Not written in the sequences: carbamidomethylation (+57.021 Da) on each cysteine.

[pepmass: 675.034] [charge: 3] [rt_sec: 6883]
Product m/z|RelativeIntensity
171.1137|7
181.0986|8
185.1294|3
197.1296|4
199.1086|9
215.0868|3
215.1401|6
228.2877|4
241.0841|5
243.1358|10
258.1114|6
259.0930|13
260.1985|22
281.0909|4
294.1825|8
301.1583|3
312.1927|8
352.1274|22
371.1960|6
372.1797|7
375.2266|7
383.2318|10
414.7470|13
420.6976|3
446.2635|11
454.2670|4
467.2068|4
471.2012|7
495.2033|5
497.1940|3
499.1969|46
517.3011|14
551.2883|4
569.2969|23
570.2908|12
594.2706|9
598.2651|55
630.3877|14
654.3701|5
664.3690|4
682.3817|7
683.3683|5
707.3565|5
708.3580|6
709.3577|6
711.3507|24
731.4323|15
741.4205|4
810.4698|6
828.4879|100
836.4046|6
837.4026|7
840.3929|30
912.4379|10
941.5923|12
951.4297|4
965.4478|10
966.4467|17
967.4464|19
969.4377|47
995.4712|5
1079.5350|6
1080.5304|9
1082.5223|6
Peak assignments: [(260.1985, "y2 +LK"), (375.2266, "y3 +D"), (446.2635, "y4 +A"), (517.3011, "y5 +A"), (630.3877, "y6 +L"), (731.4323, "y7 +T"), (828.4879, "y8 +P"), (414.7470, "y8^2"), (281.0909, "b2 +[+27.9949]-HD"), (352.1274, "b3 +A"), (499.1969, "b4 +F"), (598.2651, "b5 +V"), (711.3507, "b6 +L"), (840.3929, "b7 +E"), (420.6976, "b7^2"), (969.4377, "b8 +E"), (1082.5223, "b9 +I"), (810.4698, "y8-H2O"), (951.4297, "b8-H2O"), (471.2012, "a4"), (171.1137, "int(PT-CO)"), (181.0986, "int(PT-H2O)"), (185.1294, "int(LA)"), (197.1296, "int(TL-H2O)"), (199.1086, "int(PT)"), (215.1401, "int(TL)"), (241.0841, "int(EE-H2O)"), (243.1358, "int(LE)"), (258.1114, "int(AAD)"), (259.0930, "int(EE)"), (294.1825, "int(LPT-H2O)"), (312.1927, "int(LPT)"), (371.1960, "int(LAAD)"), (372.1797, "int(LEE)"), (383.2318, "int(PTLA)"), (454.2670, "int(PTLAA)"), (569.2969, "int(PTLAAD)")]
Sequences that fit: {"[+27.9949]-HDAFVLEEILPTLAADLK": "probable"}
Chemical formula: C93H147N21O29; Monoisotopic mass: 2022.0674 Da; Matched intensity: 76%; Bond coverage: 15 of 17; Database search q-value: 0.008; Neutral mass: 2022.080 Da

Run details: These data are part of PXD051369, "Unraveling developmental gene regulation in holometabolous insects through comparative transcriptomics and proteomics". Sample species: Bombyx mori. Conditions of this sample: material: whole animal; time: egg, freshly laid (white); stage: egg. The protease used was trypsin. Instrument = Orbitrap Exploris 480; fragmentation = HCD.